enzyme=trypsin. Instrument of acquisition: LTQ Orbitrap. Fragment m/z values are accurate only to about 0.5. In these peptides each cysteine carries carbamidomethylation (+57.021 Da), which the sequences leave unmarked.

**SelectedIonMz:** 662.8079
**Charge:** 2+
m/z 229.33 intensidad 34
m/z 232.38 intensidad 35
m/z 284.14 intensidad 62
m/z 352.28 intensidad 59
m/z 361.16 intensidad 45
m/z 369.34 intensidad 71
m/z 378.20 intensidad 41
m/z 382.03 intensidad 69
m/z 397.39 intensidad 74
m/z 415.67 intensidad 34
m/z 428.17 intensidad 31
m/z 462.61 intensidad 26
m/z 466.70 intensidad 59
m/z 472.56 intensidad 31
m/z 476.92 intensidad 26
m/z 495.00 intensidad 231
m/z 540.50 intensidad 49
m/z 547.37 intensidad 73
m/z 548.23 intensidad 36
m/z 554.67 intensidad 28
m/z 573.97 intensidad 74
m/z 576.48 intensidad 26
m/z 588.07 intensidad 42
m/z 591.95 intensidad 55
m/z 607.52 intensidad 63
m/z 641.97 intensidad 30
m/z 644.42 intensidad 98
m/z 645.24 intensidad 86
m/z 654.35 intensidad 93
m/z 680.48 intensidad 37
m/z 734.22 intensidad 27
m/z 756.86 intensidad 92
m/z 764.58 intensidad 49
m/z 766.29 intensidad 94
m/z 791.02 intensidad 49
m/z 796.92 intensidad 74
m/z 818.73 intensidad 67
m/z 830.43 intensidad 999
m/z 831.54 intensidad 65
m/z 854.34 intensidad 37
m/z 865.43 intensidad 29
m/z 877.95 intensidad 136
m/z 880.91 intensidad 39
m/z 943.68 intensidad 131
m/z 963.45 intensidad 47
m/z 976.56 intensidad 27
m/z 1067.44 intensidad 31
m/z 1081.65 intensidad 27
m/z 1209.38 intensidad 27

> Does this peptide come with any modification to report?
Yes. Reportable: phosphorylation on S1.

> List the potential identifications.
S(ph)VDIPWSVWR - 99%

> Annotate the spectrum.
y2 361.16
y4 547.37
y6 830.43
y6(2+) 415.67
y7 943.68
b3 382.03
b4 495.00
b7 865.43
b3-H3PO4 284.14
b6-H3PO4 680.48
y4 iso1 548.23
y6 iso1 831.54

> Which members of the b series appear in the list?
b3, b4 and b7.

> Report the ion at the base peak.
m/z 830.43, ion y6, the last 6 residues (PWSVWR), charge 1+.

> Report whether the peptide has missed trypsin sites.
Zero.

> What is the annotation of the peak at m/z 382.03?
m/z 382.03 is due to b3, that is, the first 3 residues (SVD), charge 1+.